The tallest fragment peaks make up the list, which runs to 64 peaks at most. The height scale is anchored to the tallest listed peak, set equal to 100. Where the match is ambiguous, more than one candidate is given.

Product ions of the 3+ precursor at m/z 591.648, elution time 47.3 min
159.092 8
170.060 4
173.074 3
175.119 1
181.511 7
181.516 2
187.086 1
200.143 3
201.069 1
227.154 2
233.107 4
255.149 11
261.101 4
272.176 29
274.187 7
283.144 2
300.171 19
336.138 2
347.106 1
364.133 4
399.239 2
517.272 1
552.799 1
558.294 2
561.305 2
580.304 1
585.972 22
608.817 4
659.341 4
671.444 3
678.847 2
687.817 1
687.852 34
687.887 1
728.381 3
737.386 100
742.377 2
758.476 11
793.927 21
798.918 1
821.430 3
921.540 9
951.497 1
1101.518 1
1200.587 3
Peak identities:
175.119 y1 +R
274.187 y2 +V
517.272 y4 +NE
558.294 y9^2
608.817 y10^2 +T
659.341 y11^2 +T
687.852 y12^2 +G
737.386 y13^2 +V
793.927 y14^2 +L
300.171 b2 +WL
399.239 b3 +V
678.847 y12-H2O^2
728.381 y13-H2O^2
272.176 a2
585.972 p-NH3^3
159.092 W immonium
Putative peptide: WLVGTTALREENEVR, probability 0.99
Mods: none | Theoretical neutral mass: 1771.9217 Da | Backbone bonds with an ion: 9 of 14 | From protein: EIPR1-like beta-propeller domain-containing protein (CHLRE_02g109400v5, A0A2K3E2T4) | Organism: Chlamydomonas reinhardtii | Observed mass: 1771.922 Da | Order not shown by the fragments: A7-E11, N12-E13

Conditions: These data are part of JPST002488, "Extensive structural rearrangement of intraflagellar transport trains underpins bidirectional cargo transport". Origin (species): Chlamydomonas reinhardtii. Proteolysis: trypsin. The measurements were made on Orbitrap Eclipse.